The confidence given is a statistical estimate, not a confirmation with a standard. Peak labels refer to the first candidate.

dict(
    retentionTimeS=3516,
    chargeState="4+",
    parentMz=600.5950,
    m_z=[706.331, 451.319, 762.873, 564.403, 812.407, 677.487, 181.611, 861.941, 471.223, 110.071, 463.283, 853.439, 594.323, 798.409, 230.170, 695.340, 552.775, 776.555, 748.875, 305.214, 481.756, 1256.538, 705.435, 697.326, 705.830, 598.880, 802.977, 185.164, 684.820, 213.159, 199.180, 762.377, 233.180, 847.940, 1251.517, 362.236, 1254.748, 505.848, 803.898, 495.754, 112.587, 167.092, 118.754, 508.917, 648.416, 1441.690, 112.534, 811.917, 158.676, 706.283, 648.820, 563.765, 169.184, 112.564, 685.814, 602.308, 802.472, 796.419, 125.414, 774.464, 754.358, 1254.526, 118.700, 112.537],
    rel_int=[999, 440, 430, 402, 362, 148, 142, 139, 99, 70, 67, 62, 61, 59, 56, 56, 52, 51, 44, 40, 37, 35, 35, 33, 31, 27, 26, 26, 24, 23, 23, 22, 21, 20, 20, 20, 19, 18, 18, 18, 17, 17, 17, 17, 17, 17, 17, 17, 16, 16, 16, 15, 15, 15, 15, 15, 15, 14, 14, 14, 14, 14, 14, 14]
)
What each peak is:
y1: 451.32
y2: 564.40
y3: 677.49
y4: 776.56
y8++: 598.88
y9++: 648.42
y10++: 705.44
y12++: 802.47
b1: 362.24
b2: 463.28
b3: 594.32
b5: 796.42
b6: 853.44
b7++: 495.75
b8++: 552.78
b9++: 602.31
b11++: 706.33
b12++: 762.87
b13++: 812.41
b14++: 861.94
b11-H2O++: 697.33
b12-NH3++: 754.36
b13-NH3++: 803.90
int(LV-CO): 185.16
int(LV): 213.16
immonium H: 110.07
tag ion: 305.21
y12++ 13C: 802.98
Sequence: (+304.21)-GTMTTGHNVADLVVILK(+304.21) and a sodium ion in place of a proton (+21.982 Da), position not fixed by the fragments (confidence 0.90)
Source protein: Interleukin enhancer-binding factor 2 (ILF2, Q12905)
Observed mass: 2398.351 Da

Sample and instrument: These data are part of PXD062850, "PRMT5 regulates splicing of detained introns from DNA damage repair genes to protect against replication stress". Derived from Homo sapiens. Urea lysis, reduction and alkylation, chloroform-methanol precipitation, LysC/trypsin digestion, TMT labelling, basic pH reversed-phase fractionation (96 concatenated to 24, 12 analysed), LC-MS/MS on Orbitrap Eclipse. The sample: material: Merkel cell carcinoma cells. For digestion, trypsin was used. Instrument: Orbitrap Eclipse (fragmentation by HCD).